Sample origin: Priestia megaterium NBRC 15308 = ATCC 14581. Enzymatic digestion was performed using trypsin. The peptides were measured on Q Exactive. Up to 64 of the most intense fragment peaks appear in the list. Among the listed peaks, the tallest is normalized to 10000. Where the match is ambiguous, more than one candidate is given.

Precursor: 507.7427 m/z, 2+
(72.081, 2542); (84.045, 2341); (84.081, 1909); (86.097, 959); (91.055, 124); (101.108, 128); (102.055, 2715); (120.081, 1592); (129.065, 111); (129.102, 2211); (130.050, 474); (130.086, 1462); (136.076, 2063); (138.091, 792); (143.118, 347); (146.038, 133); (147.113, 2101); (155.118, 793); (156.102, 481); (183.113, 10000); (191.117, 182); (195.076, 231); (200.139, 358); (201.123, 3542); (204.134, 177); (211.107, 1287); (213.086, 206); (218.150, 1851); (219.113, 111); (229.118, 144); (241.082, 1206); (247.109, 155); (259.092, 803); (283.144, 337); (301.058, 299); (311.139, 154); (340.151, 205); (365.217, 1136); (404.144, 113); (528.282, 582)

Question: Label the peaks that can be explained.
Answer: 147.113 is y1 +K, 218.150 is y2 +A, 365.217 is y3 +F, 528.282 is y4 +Y, 229.118 is b2 +EV, 129.102 is y1-18, 130.086 is y1-17, 200.139 is y2-18, 211.107 is b2-18, 340.151 is b3-18, 102.055 is a1, 201.123 is a2, 191.117 is internal-FA-28, 219.113 is internal-FA, 241.082 is internal-EE-18, 259.092 is internal-EE, 283.144 is internal-YF-28, 311.139 is internal-YF, 72.081 is V immonium, 84.045 is E-18 immonium, 84.081 is K-17 immonium, 101.108 is K immonium, 120.081 is F immonium, 136.076 is Y immonium

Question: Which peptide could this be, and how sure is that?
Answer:
* EVEEYFAK, high